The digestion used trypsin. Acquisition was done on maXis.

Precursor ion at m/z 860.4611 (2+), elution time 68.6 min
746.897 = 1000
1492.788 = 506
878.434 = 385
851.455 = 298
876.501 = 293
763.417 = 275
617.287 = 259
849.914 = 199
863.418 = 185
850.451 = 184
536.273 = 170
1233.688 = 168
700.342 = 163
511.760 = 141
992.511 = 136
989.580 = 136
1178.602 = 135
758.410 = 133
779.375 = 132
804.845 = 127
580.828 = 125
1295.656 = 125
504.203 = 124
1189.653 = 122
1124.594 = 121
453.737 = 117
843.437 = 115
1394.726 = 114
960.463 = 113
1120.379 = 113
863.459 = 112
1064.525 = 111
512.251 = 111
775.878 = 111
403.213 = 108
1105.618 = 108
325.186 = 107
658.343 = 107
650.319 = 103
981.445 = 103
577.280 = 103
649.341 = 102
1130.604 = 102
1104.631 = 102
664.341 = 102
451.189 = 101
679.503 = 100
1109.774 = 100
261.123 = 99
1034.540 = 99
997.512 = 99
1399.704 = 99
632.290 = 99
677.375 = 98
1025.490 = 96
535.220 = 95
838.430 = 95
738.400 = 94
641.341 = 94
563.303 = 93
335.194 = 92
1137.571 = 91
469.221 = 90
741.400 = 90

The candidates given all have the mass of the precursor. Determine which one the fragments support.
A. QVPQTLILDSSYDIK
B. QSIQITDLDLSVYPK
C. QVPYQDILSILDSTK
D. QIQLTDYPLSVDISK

Choice C, QVPYQDILSILDSTK.

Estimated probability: 98%
Peak labels:
b3+	325.186
y3+	335.194
y5+	563.303
y13++	746.897
y7+	763.417
precursor-H2O++	851.455
y8+	876.501
y9+	989.580
y13+	1492.788